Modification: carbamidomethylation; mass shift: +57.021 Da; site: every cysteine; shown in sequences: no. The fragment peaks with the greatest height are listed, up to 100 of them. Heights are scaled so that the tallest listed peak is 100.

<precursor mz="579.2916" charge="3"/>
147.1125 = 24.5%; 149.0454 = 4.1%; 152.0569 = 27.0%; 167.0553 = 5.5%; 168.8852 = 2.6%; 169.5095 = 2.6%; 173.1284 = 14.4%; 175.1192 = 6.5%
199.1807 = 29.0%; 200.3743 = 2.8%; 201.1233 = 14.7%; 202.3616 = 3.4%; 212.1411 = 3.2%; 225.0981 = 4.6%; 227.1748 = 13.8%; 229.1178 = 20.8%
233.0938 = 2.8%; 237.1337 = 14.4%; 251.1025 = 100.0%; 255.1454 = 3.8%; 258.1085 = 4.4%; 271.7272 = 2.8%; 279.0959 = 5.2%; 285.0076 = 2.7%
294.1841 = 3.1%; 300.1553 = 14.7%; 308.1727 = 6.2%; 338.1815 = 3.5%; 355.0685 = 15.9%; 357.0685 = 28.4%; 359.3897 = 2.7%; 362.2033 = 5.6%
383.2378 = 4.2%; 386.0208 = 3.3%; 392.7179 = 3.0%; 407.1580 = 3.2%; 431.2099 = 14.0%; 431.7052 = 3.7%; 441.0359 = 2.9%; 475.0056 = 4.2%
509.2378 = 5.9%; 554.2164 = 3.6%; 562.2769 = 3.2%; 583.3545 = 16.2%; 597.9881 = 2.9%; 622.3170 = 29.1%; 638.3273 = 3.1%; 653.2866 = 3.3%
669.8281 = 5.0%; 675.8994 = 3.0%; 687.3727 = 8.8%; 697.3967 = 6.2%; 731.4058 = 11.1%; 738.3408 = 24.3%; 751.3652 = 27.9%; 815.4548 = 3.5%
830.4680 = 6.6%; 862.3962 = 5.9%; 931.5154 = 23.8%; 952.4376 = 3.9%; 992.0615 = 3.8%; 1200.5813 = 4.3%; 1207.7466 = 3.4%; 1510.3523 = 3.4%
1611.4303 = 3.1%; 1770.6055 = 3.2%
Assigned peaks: y1+ +K at 147.1125, y3+ +HV at 383.2378, y5+ +SL at 583.3545, y6+ +N at 697.3967, y7++ +S at 392.7179, y11+ at 1200.5813, b2+ +(fo)-TV at 229.1178, b3+ +A at 300.1553, b7+ at 738.3408, b9+ +VD at 952.4376, a2+ at 201.1233, internal AVH at 308.1727, internal SLH at 338.1815
Proposed sequence: (fo)-TVAVHSDVDSNSLHVK 0.70 / T(fo)VAVHSDVDSNSLHVK 0.15
Source protein: Propionyl-CoA carboxylase alpha chain, mitochondrial (pcca-1, Q19842)
Residues: 75-90
Species: Caenorhabditis elegans
Neutral mass: 1734.853 Da

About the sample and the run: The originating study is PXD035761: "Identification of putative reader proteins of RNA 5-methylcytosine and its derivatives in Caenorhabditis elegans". The origin of the sample is Caenorhabditis elegans. Digestion protease: trypsin. The data come from Q Exactive. The peak lists were processed by MaxQuant, which moves fragments of known charge to their 1+ m/z.